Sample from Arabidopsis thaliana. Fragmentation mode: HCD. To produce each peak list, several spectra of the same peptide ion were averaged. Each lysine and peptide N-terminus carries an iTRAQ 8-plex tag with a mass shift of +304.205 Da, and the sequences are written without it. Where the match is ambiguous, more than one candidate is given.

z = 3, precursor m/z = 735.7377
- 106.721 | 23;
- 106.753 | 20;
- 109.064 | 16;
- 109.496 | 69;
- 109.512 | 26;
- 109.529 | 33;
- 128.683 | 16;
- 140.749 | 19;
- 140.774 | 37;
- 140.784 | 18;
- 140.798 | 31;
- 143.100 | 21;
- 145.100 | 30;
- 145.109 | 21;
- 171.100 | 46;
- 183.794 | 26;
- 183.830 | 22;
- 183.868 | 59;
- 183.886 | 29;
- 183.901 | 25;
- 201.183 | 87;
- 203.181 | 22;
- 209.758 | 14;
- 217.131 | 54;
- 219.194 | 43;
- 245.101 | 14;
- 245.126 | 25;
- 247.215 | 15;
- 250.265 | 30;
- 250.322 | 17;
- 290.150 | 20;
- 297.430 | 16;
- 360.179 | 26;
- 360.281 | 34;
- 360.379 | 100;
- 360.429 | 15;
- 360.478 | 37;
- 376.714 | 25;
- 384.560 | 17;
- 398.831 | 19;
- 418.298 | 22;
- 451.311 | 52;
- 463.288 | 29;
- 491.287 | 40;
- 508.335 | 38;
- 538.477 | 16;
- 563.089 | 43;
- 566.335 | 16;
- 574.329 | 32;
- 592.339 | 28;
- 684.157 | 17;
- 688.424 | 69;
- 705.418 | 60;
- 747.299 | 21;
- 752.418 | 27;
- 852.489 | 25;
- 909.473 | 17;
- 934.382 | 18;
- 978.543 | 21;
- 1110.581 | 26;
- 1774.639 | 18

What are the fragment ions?
451.311: y1, 508.335: y2, 752.418: y4, 376.714: y4^2+, 491.287: b1, 592.339: b2, 705.418: b3, 852.489: b4, 1110.581: b7, 688.424: y4-CH4SO, 574.329: b2-H2O, 463.288: a1

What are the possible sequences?
#1 WTLFGSNPFVPM[Oxidation]GK (0.99)